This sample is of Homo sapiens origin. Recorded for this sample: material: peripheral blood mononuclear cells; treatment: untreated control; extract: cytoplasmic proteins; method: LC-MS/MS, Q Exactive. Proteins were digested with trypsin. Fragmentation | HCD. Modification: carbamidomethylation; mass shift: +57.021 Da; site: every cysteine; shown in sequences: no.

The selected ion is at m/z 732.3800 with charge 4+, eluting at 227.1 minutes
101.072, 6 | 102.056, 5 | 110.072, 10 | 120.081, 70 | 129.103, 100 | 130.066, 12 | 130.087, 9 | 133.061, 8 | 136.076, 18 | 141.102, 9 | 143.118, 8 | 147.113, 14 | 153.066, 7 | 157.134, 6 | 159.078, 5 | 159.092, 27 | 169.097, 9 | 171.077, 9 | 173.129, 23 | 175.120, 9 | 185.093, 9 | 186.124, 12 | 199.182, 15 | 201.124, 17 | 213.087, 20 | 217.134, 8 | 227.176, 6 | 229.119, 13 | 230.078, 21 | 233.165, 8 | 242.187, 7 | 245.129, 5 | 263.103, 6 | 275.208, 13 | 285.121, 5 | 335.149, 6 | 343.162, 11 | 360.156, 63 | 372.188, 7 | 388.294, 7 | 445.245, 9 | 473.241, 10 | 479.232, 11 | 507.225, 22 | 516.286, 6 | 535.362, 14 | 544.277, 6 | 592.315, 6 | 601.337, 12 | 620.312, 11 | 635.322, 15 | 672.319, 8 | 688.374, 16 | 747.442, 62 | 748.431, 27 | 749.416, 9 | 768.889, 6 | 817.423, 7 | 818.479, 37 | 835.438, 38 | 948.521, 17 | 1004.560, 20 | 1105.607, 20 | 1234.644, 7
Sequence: SLKPFDFILDNVGGSTETWAPDFLKK as its M+1 isotope [60%] / SLKPFDFILDN(deam)VGGSTETWAPDFLKK [30%]
Measured neutral mass: 2925.491 Da (M+1 peak)
Fragment assignments (first sequence): 147.113 [y1+] | 275.208 [y2+] | 388.294 [y3+] | 535.362 [y4+] | 747.442 [y6+] | 818.479 [y7+] | 1004.560 [y8+] | 1105.607 [y9+] | 1234.644 [y10+] | 768.889 [y14++] | 201.124 [b2+] | 688.374 [b6+] | 835.438 [b7+] | 948.521 [b8+] | 129.103 [y1-H2O+] | 130.087 [y1-NH3+] | 817.423 [b7-H2O+] | 173.129 [a2+] | 141.102 [internal AP-CO] | 169.097 [internal AP] | 185.093 [internal PD-CO] | 199.182 [internal IL-CO] | 213.087 [internal PD] | 217.134 [internal PF-CO] | 227.176 [internal IL] | 229.119 [internal LD] | 230.078 [internal DN] | 242.187 [internal LK] | 245.129 [internal PF] | 263.103 [internal FD] | 343.162 [internal LDN] | 360.156 [internal PFD] | 473.241 [internal PDFL] | 507.225 [internal PFDF] | 601.337 [internal PDFLK] | 620.312 [internal PFDFI] | 102.056 [imm(E)] | 120.081 [imm(F)] | 159.092 [imm(W)]